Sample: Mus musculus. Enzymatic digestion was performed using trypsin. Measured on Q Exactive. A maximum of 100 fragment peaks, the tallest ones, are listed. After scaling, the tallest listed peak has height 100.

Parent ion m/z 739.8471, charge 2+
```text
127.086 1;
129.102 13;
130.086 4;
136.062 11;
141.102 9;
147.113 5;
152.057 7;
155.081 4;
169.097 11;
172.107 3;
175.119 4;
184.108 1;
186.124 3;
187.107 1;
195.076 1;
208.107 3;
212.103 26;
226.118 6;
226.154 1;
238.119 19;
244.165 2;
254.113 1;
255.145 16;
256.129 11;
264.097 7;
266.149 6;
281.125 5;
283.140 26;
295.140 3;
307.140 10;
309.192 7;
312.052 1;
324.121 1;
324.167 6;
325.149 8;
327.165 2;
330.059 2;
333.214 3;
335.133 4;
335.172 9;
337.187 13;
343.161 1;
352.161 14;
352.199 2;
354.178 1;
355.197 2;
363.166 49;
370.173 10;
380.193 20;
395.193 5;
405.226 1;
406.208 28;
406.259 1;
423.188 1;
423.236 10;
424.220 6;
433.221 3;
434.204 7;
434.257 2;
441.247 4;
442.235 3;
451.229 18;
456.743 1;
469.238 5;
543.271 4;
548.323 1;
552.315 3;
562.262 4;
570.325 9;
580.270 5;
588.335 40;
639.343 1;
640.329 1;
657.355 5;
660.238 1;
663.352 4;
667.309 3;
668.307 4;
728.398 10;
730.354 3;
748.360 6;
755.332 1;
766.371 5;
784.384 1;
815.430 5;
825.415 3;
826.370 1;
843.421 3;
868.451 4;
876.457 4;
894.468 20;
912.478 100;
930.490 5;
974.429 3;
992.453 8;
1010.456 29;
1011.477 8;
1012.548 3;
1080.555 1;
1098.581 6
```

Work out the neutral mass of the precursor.
Mass (neutral) 1477.680 Da, computed as (m/z − 1.00728) × 2.

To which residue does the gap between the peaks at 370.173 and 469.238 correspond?
They sit 99.065 apart, and that matches valine (V) (residue mass 99.068).

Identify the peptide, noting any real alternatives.
GGPASVPSAS[+79.9663]PGTSVK (prob. 99%)

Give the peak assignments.
internal-GP-CO (127.09); y1-H2O+ (129.10); y1-NH3+ (130.09); internal-PA-CO (141.10); y1+ (147.11); internal-GP (155.08); internal-PA (169.10); a3+ (184.11); internal-SV (187.11); b3+ (212.10); internal-GPA (226.12); internal-PAS-H2O (238.12); a4+ (255.15); internal-PAS (256.13); b4+ (283.14); y3+ (333.21); internal-PGTS (343.16); b5-H2O+ (352.16); internal-PASV (355.20); b5+ (370.17); y4+ (434.26); a6+ (441.25); b6-H2O+ (451.23); y10-H3PO4++ (456.74); b6+ (469.24); y6-H2O+ (570.33); y6+ (588.34); y7-H3PO4+ (657.36); y8-H3PO4+ (728.40); y7+ (755.33); y9-H3PO4+ (815.43); y8+ (826.37); y10-H3PO4+ (912.48); y10-H2O+ (992.45); y10+ (1010.46); y12-H3PO4+ (1098.58)

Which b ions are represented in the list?
b3, b4, b5 and b6.

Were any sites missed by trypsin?
Count: 0.

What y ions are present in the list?
y1, y3, y4, y6, y7, y8 and y10.

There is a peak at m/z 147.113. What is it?
m/z 147.113 represents y1+, namely the last residue (K), charge 1+.